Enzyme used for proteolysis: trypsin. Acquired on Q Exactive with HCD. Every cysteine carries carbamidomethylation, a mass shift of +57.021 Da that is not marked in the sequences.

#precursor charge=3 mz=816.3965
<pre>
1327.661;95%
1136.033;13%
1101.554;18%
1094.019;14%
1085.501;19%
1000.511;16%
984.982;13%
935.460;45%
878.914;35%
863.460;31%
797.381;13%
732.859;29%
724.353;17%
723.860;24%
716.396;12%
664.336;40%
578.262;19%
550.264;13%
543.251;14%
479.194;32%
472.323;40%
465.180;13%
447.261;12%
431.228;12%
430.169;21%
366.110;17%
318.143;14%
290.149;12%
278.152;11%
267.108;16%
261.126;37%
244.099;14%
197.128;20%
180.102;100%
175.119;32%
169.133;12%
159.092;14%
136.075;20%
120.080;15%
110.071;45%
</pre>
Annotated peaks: 175.119 [y1+ +R], 472.323 [y4+ +LAL], 716.396 [y6+ +ED], 863.460 [y7+ +F], 1000.511 [y8+ +H], 1101.554 [y9+ +T], 1327.661 [y11+ +PE], 664.336 [y11++], 732.859 [y12++ +H], 797.381 [y13++ +E], 878.914 [y14++ +Y], 935.460 [y15++ +L], 984.982 [y16++ +V], 1094.019 [y17++ +W(+31.99)], 261.126 [b2+ +IM(+15.99)], 479.194 [b3+ +W(+31.99)], 578.262 [b4+ +V], 723.860 [y12-H2O++], 724.353 [y12-NH3++], 1085.501 [y17-NH3++], 197.128 [b2-CH4SO+], 550.264 [a4+], 267.108 [int(EH)], 290.149 [int(W(+31.99)V-CO)], 318.143 [int(W(+31.99)V)], 366.110 [int(M(+15.99)W(+31.99))], 430.169 [int(YEH)], 431.228 [int(W(+31.99)VL)], 465.180 [int(M(+15.99)W(+31.99)V)], 543.251 [int(LYEH)], 110.071 [immonium H], 120.080 [immonium F], 136.075 [immonium Y], 159.092 [immonium W]
Likeliest peptide: IM(+15.99)W(+31.99)VLYEHPETHFEDLALR
Chance of being right: 90%
Elemental formula: C112H163N27O33S
Calculated mass: 2446.1627 Da
Residues whose order the peaks leave open: I1-M2, P9-E10, E14-D15, L16-L18